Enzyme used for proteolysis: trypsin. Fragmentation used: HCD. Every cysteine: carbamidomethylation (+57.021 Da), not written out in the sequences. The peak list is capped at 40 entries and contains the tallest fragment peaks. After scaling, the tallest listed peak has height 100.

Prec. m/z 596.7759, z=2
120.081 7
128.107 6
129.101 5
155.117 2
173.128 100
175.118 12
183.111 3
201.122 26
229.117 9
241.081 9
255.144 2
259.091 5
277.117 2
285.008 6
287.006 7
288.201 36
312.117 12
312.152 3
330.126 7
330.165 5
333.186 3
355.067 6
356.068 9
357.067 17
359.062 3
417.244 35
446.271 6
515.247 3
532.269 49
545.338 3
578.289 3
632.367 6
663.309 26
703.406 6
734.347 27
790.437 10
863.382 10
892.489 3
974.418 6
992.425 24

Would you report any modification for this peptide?
Yes. To be listed: deamidation on N7.

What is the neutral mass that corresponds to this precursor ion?
That works out to 1191.537 Da: (m/z − 1.00728) × 2.

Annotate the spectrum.
175.118 = y(1)+, 288.201 = y(2)+, 417.244 = y(3)+, 532.269 = y(4)+, 663.309 = y(5)+, 734.347 = y(6)+, 863.382 = y(7)+, 992.425 = y(8)+, 201.122 = b(2)+, 330.165 = b(3)+, 515.247 = y(4)-NH3+, 974.418 = y(8)-H2O+, 183.111 = b(2)-H2O+, 312.152 = b(3)-H2O+, 173.128 = a(2)+, 241.081 = int. EE-H2O, 259.091 = int. EE, 312.117 = int. EEA-H2O, 330.126 = int. EEA

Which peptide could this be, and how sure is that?
SIEEAMN(+0.98)EIR, confident

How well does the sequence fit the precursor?
Compared with the calculated m/z (596.7794), the error amounts to -5.8 ppm.

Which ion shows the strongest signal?
At m/z 173.128: a(2)+, corresponding to the first 2 residues (SI), charge 1+, minus CO.

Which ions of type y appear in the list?
y1, y2, y3, y4, y5, y6, y7 and y8.

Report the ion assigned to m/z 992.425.
What appears at m/z 992.425 is y(8)+, namely the last 8 residues (EEAMNEIR), charge 1+.